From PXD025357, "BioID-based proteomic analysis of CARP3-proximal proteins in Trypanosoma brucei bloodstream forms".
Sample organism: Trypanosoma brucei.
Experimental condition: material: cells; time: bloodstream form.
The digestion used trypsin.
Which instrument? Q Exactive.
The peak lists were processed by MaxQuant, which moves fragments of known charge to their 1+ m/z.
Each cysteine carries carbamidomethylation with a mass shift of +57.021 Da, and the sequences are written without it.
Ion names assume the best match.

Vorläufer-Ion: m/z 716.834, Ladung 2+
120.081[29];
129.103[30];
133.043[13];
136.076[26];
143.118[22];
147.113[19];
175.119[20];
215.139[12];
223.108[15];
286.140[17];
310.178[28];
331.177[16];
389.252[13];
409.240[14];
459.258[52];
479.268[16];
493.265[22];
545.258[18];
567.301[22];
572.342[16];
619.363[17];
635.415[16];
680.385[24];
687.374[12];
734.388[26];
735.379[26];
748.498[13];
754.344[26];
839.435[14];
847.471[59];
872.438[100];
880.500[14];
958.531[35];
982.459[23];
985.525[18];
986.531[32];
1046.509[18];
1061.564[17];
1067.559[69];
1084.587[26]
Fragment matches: {"y1": 175.119, "y3": 389.252, "y5": 619.363, "y6": 734.388, "y7": 847.471, "y9": 1067.559, "Y immonium": 136.076}
Sequence: MSM(ox)GYLDMVLTR
Estimated probability: 0.80
Not ruled out: M(ox)SMGYLDMVLTR - 0.20
The doubt is over which residue is modified.
Precursor neutral mass: 1431.653 Da